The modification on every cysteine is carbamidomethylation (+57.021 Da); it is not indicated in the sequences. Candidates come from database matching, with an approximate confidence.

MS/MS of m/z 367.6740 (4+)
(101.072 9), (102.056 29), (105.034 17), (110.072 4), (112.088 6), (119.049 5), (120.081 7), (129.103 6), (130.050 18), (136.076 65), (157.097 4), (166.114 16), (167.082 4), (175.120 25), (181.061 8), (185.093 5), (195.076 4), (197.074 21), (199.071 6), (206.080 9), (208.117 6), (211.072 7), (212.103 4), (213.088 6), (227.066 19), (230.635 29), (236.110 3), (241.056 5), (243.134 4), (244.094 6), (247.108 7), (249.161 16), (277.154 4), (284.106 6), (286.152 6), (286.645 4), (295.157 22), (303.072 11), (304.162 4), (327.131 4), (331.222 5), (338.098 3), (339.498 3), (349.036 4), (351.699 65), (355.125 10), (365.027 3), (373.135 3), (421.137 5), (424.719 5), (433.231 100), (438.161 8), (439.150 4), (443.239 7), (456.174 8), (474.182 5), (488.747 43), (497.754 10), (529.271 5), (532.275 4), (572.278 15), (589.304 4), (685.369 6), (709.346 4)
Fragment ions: {"y1": 175.120, "y2": 331.222, "y2^2+": 166.114, "y3^2+": 230.635, "y4": 589.304, "y4^2+": 295.157, "y5^2+": 351.699, "y6^2+": 433.231, "y7^2+": 497.754, "b3": 373.135, "b4": 474.182, "y3-17": 443.239, "y4-17": 572.278, "y4-18^2+": 286.152, "y4-17^2+": 286.645, "y5-17": 685.369, "y6-17^2+": 424.719, "y7-18^2+": 488.747, "b2-18": 227.066, "b3-18": 355.125, "b4-18": 456.174, "a1": 102.056, "LE internal": 243.134, "DQ internal": 244.094, "YL-28 internal": 249.161, "YL internal": 277.154, "imm(Q)": 101.072, "imm(R-17)": 112.088, "imm(Y)": 136.076}
Interpretation: EDQTEYLEERR
Assignment confidence: very high
Mods: none
Precursor error: +2.1 ppm
Explained intensity: 71%
Backbone bonds with an ion: 8 of 10
Precursor neutral mass: 1466.667 Da
Residues the ladder does not order: E1-Q3

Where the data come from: Sample source (organism): Homo sapiens. The sample: material: colorectal tissue, microdissected cells (FFPE); clinical group: adenoma. Digestion of the proteins employed trypsin. Precursors were fragmented using HCD.